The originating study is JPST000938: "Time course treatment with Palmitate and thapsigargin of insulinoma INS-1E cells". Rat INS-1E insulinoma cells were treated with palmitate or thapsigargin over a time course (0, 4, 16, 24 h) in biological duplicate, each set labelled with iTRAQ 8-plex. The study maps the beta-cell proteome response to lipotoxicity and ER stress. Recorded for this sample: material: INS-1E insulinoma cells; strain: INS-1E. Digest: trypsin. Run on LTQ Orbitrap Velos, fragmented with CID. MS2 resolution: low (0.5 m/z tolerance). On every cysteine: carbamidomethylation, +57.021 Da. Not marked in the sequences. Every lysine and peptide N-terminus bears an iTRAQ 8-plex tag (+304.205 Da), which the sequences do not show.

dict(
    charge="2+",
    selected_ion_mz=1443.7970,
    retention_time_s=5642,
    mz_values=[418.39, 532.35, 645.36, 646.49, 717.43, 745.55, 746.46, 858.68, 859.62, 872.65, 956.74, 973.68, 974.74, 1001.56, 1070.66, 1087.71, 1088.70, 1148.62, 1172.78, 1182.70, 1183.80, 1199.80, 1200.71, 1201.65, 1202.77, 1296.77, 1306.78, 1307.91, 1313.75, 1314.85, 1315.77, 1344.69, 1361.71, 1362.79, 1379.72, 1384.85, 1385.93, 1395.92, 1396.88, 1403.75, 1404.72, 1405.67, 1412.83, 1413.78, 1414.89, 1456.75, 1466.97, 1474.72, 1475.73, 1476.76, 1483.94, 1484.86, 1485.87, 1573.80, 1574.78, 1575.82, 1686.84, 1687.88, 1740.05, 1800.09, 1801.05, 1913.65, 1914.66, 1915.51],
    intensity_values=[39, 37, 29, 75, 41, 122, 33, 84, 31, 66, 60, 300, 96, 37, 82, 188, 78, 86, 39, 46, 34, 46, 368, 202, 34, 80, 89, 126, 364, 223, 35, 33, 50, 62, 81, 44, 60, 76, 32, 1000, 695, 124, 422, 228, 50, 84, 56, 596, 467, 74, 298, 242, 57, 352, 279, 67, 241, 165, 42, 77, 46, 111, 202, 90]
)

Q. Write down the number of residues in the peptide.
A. Peptide length = 23 residues.

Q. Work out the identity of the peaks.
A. 418.39 (b1), 645.36 (y5), 646.49 (b3), 717.43 (a4), 745.55 (b4), 746.46 (b4 isotope), 858.68 (b5), 859.62 (b5 isotope), 872.65 (y7), 973.68 (b6), 974.74 (b6 isotope), 1001.56 (y8), 1070.66 (b7-NH3), 1087.71 (b7), 1088.70 (b7 isotope), 1148.62 (y9), 1172.78 (a8), 1182.70 (b8-H2O), 1200.71 (b8), 1201.65 (b8 isotope), 1296.77 (b9-NH3), 1306.78 (y11), 1313.75 (b9), 1314.85 (b9 isotope), 1384.85 (a10), 1395.92 (b10-NH3), 1396.88 (b10-NH3 isotope), 1403.75 (y12), 1404.72 (y12 isotope), 1412.83 (b10), 1413.78 (b10 isotope), 1456.75 (y13-H2O), 1466.97 (b11-NH3), 1474.72 (y13), 1475.73 (y13 isotope), 1483.94 (b11), 1484.86 (b11 isotope), 1573.80 (y14), 1574.78 (y14 isotope), 1686.84 (y15), 1687.88 (y15 isotope), 1800.09 (y16), 1801.05 (y16 isotope)

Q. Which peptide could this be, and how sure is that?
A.
1) INNVIDNLIVAPGTFEVQIEEVR (confidence 0.99)

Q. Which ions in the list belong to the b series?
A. b1, b3, b4, b5, b6, b7, b8, b9, b10 and b11.

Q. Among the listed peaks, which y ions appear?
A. y5, y7, y8, y9, y11, y12, y13, y14, y15 and y16.